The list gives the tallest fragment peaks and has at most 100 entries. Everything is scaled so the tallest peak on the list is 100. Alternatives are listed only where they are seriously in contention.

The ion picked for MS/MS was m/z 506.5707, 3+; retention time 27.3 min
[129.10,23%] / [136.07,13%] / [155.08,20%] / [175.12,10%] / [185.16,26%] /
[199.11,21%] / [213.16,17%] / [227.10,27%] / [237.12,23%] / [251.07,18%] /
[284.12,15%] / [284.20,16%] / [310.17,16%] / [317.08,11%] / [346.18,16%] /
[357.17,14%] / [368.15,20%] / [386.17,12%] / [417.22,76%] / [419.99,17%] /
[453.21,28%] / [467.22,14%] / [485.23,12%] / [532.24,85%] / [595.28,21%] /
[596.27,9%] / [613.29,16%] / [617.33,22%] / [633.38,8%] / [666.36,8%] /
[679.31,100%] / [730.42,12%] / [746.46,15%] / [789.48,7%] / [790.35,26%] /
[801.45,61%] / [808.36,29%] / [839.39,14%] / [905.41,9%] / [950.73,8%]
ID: QGAEVAGPEFDANGR (confident, 99%)
Formula: C63H96N20O24 | Precursor mass error: -0.2 ppm | Share of listed intensity explained: 64% | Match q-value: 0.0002 | Protein: Geranylgeranyl reductase (MSMEI_0998, I7G7T9) | Species: Mycolicibacterium smegmatis | Measured neutral mass: 1516.690 Da | Order not shown by the fragments: Q1-E4, A6-G7, N13-G14
Assigned peaks:
  155.08 int GP
  175.12 y1
  199.11 int PE-CO
  227.10 int PE
  284.12 int GPE
  346.18 y3
  357.17 int GAEV
  368.15 b4-H2O
  386.17 b4
  417.22 y4
  453.21 y8++
  467.22 b5-H2O
  485.23 b5
  532.24 y5
  595.28 b7-H2O
  613.29 b7
  679.31 y6
  790.35 y7-H2O
  808.36 y7
  839.39 b9
  905.41 y8
Looks chimeric with: LVALSAGVQR, charge 2, m/z 507.31; its peaks: b2 213.16, b3 284.20, y6 617.33, y7 730.42, y8 801.45

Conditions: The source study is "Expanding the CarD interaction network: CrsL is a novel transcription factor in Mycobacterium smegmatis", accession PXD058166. This sample is of Mycolicibacterium smegmatis origin. Sample details: material: cells; genotype: CarD-FLAG; treatment: anhydrotetracycline induction; dose: 1 ng/mL anhydrotetracycline; time: stationary phase (24 h); medium: Middlebrook 7H9 with 0.2% glycerol and 0.05% Tween 80; extract: anti-FLAG immunoprecipitation eluate. Digested with trypsin. Mass spectrometer: Orbitrap Fusion Lumos. Fragmentation method: HCD.